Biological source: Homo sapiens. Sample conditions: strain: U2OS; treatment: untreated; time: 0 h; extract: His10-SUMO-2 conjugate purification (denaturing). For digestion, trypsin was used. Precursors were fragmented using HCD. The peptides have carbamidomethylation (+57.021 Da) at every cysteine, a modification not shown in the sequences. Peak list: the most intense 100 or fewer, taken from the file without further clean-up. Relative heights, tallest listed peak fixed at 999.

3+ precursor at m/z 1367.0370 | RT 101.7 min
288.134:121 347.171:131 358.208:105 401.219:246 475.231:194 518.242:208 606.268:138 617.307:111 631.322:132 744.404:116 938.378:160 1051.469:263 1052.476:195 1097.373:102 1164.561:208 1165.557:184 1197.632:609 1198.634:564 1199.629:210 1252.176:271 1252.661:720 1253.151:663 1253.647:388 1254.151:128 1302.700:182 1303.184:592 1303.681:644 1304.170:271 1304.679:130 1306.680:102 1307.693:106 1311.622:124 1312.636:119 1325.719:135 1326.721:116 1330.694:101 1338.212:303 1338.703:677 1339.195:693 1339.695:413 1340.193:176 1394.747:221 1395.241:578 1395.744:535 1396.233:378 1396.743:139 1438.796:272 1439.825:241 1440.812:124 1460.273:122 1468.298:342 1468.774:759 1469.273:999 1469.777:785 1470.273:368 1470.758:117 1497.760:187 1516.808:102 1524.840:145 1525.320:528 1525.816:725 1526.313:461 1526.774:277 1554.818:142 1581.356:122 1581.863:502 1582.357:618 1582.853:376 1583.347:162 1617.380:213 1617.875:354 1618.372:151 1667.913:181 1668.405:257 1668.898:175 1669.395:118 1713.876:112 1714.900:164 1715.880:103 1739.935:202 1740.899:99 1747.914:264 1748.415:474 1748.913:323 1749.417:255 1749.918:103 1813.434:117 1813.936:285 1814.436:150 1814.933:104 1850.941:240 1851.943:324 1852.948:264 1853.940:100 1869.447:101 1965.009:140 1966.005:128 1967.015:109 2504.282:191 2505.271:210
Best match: FAQQMCTALLFLATPELSIIHCDLKPENILLCNPK (prob. 0.99)
Elemental formula: C183H296N46O52S4
Share of listed intensity explained: 36%
Bond coverage: 19 of 34
Species: Homo sapiens
Fragment matches:
| m/z | ion |
|---|---|
| 347.171 | b3 |
| 358.208 | y3 |
| 475.231 | b4 |
| 518.242 | y4 |
| 606.268 | b5 |
| 631.322 | y5 |
| 744.404 | y6 |
| 938.378 | b8 |
| 1051.469 | b9 |
| 1052.476 | b9 iso1 |
| 1164.561 | b10 |
| 1165.557 | b10 iso1 |
| 1197.632 | y10 |
| 1198.634 | y10 iso1 |
| 1199.629 | y10 iso2 |
| 1252.176 | y21++ |
| 1302.700 | y22++ |
| 1307.693 | y11-H2O |
| 1311.622 | b11 |
| 1312.636 | b11 iso1 |
| 1325.719 | y11 |
| 1326.721 | y11 iso1 |
| 1338.212 | y23++ |
| 1338.703 | y23++ iso1 |
| 1339.195 | y23++ iso2 |
| 1339.695 | y23++ iso3 |
| 1394.747 | y24++ |
| 1395.241 | y24++ iso1 |
| 1395.744 | y24++ iso2 |
| 1438.796 | y12 |
| 1468.298 | y25++ |
| 1524.840 | y26++ |
| 1581.356 | y27++ |
| 1713.876 | y14 |
| 1850.941 | y15 |
| 1851.943 | y15 iso1 |
| 1852.948 | y15 iso2 |
| 1853.940 | y15 iso3 |